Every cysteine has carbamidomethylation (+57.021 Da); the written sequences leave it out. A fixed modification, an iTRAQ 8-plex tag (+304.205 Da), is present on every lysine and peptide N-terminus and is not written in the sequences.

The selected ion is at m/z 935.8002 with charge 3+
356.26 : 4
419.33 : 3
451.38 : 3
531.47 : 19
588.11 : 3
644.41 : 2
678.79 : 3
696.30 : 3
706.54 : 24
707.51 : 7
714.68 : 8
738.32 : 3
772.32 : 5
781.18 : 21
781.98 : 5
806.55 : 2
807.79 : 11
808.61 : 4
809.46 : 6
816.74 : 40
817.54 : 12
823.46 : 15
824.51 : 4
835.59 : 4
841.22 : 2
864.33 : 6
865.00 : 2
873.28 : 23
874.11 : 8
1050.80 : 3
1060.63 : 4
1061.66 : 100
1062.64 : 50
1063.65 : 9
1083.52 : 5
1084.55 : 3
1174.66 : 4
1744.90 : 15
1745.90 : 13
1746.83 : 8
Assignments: y1 +K = 451.38 | y4 +PSA = 706.54 | y5 +E = 835.59 | y7 +PE = 1061.66 | y7(2+) = 531.47 | y8 +L = 1174.66 | y8(2+) = 588.11 | b1 +N = 419.33 | b5 = 823.46 | b9(2+) = 644.41 | b12(2+) +SAD = 781.18 | b13(2+) +A = 816.74 | b14 +L = 1744.90 | b14(2+) = 873.28 | b17(2+) +PEE = 1050.80 | b5-17 = 806.55 | b10-18(2+) = 678.79 | b11-18(2+) = 714.68 | y4+i = 707.51 | b5+i = 824.51 | y7+i = 1062.64 | b14+i = 1745.90
Peptide call: NGM[+15.9949]TVLM[+31.9898]MGSADALPEEPSAK
Certainty: very weak
Lower-ranked matches: NGM[+15.9949]TVLMM[+31.9898]GSADALPEEPSAK (very weak)
Too few site-determining ions to place the modification firmly.

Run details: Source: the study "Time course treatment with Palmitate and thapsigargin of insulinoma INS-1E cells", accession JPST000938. Sample species: Rattus rattus. The sample: material: INS-1E insulinoma cells; strain: INS-1E. The proteins had been digested by trypsin. Peptides were fragmented with CID and the spectra were recorded on LTQ Orbitrap Velos. Fragment tolerance: 0.5 m/z.